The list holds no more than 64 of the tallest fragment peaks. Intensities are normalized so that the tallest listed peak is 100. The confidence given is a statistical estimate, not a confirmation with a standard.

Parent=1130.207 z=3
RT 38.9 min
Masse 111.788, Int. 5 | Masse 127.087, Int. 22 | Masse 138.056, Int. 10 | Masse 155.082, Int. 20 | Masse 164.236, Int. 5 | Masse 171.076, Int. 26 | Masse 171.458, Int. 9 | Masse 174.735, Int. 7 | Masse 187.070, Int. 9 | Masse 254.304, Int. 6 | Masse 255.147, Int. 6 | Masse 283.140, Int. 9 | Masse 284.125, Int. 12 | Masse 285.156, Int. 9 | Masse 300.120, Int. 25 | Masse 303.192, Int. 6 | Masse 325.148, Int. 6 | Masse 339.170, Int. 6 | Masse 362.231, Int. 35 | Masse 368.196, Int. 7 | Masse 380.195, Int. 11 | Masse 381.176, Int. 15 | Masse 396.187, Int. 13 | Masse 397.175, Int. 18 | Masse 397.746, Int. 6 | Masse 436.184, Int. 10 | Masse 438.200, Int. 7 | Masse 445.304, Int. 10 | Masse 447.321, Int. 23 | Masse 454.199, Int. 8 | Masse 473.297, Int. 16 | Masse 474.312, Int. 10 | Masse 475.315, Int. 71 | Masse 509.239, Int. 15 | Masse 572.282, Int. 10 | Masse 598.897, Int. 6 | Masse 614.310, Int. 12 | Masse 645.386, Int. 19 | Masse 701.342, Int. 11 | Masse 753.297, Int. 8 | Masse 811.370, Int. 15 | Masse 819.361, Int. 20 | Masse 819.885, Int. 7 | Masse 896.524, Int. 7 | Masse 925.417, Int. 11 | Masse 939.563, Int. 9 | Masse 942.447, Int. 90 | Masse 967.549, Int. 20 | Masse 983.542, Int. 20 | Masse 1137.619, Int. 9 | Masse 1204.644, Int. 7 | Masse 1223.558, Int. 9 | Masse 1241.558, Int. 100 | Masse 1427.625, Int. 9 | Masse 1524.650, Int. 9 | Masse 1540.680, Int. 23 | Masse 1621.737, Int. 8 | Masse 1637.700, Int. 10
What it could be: {"[iTRAQ8plex]-GLP[Oxidation]GPPGAP[Oxidation]GPQGFQGPP[Oxidation]GEP[Oxidation]GEP[Oxidation]GASGPMGPR": "30%"}
Observed mass: 3387.599 Da
Ions assigned: y6 614.31; y7 701.34; y10 942.45; y13 1241.56; y15 1427.63; y16 1540.68; y17 1637.70; y17^2 819.36; b1 362.23; b2 475.32; b4 645.39; b7 896.52; b8 967.55; b10 1137.62; y2-NH3 255.15; y10-NH3 925.42; y13-H2O 1223.56; a2 447.32; int. GP-CO 127.09; int. GP 155.08; int. P[Oxidation]G 171.08; int. GE 187.07; int. GPQ 283.14; int. P[Oxidation]GE 300.12; int. GPP[Oxidation]G 325.15; int. P[Oxidation]GPQ 396.19; int. PP[Oxidation]GE 397.18

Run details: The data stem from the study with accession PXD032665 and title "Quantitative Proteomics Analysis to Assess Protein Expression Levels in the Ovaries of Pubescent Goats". Organism: Capra hircus. Sample details: strain: Anhui white goat; material: ovary; itraq mix: prepubertal and pubertal ovaries. Enzyme used for proteolysis: trypsin. Note that the instrument was Q Exactive HF.